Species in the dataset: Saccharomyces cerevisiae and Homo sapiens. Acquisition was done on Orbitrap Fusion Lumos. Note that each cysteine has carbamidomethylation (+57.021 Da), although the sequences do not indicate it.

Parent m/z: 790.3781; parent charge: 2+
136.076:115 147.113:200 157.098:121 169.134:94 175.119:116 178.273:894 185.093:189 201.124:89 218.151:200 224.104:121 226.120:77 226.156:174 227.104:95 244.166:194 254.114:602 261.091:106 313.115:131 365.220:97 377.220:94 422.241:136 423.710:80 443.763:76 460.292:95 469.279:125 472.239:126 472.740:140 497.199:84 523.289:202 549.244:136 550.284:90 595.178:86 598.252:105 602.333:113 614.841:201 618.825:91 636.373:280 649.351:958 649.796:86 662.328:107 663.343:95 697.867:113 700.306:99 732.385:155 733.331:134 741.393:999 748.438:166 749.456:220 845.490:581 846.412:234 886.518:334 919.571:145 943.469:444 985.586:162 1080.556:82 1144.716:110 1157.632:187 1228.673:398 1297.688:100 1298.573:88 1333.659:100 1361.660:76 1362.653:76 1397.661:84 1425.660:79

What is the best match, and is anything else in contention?
SPS(+79.97)AGDVHILTGFAK
Chance of being right: 99%
Lower-ranked matches: none close

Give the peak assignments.
mz,ion
741.393,parent-H3PO4^2
649.351,y13-H3PO4^2
254.114,b3-H3PO4
1228.673,y12
886.518,y8
636.373,y6
846.412,b9-H3PO4
749.456,y7
523.289,y5
614.841,y12^2
147.113,y1
218.151,y2
185.093,b2
1157.632,y11
985.586,y9
422.241,y4
733.331,b8-H3PO4
157.098,a2
1297.688,y13-H3PO4
365.220,y3
201.124,y2-NH3
595.178,b6
497.199,b6-H3PO4
423.710,b9-H3PO4^2
443.763,y8^2

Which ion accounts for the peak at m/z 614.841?
The identity of the m/z 614.841 peak is y12^2: the last 12 residues (AGDVHILTGFAK), charge 2+.

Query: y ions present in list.
y1, y2, y3, y4, y5, y6, y7, y8, y9, y11 and y12.

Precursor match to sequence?
The m/z should be 790.3794 in theory, so the error is -1.7 ppm.

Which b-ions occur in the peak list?
b2 and b6.